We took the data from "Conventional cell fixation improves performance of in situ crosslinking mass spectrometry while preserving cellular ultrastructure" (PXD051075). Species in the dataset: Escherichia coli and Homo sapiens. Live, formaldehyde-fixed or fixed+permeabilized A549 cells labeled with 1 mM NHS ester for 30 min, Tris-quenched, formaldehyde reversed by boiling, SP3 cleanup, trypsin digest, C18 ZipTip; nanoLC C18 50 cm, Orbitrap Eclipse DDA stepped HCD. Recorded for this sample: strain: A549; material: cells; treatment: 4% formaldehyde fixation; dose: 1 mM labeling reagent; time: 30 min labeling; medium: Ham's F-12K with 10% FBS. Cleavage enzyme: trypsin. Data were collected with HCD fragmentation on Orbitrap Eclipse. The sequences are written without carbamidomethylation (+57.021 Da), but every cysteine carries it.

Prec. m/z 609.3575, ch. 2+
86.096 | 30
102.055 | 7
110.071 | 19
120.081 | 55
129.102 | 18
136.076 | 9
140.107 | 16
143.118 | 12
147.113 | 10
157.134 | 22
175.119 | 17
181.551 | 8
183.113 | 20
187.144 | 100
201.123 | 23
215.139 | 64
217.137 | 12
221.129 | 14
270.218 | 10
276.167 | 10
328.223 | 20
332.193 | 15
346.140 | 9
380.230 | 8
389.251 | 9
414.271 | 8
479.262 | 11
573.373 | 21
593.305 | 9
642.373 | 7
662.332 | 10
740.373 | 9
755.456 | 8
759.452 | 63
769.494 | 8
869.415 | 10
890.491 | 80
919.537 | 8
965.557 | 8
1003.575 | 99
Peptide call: TIIMWK[+56.0262]LTR
Match probability: 90%
Chemical formula: C57H96N14O13S; Theoretical neutral mass: 1216.7002 Da; Bond coverage: 7 of 8; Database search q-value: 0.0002; Protein: Small ribosomal subunit protein RACK1 (RACK1, P63244); Location: 39-47; Order not shown by the fragments: T1-I2
Explained peaks:
86.096 L/I immonium
175.119 y1
187.144 a2
215.139 b2
276.167 y2
328.223 b3
380.230 y5^2
389.251 y3
573.373 y4
759.452 y5
890.491 y6
1003.575 y7